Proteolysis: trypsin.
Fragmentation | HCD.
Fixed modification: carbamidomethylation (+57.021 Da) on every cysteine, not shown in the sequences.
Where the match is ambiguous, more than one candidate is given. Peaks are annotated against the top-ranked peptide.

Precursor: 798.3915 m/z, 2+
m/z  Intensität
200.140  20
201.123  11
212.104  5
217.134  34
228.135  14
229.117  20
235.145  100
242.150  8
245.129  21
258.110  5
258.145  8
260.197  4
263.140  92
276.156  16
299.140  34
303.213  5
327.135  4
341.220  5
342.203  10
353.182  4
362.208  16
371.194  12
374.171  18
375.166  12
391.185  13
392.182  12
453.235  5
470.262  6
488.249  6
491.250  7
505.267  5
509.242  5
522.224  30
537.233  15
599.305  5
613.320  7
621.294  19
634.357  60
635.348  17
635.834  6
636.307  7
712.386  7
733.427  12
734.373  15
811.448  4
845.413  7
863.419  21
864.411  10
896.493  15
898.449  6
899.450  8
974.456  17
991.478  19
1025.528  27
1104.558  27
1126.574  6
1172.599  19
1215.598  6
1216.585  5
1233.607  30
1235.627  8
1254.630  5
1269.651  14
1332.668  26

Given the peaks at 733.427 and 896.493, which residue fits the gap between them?
The difference is 163.066, which corresponds to tyrosine (Y), residue mass 163.063.

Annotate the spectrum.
[(260.197, "y2"), (299.140, "a2"), (327.135, "b2"), (634.357, "y5"), (733.427, "y6"), (896.493, "y7"), (1025.528, "y8"), (1172.599, "y9"), (1269.651, "y10")]

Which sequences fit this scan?
YYPFEYVPNYIK
Match probability: 0.99
Likely interfering peptide: VYVELQELVMDEK, charge 2, m/z 797.91; its peaks: b2 263.140, y2 276.156, b3 362.208, y3 391.185, b4 491.250, y4 522.224, y5 621.294, y6 734.373, y7 863.419, y8 991.478, y9 1104.558, y10 1233.607, y11 1332.668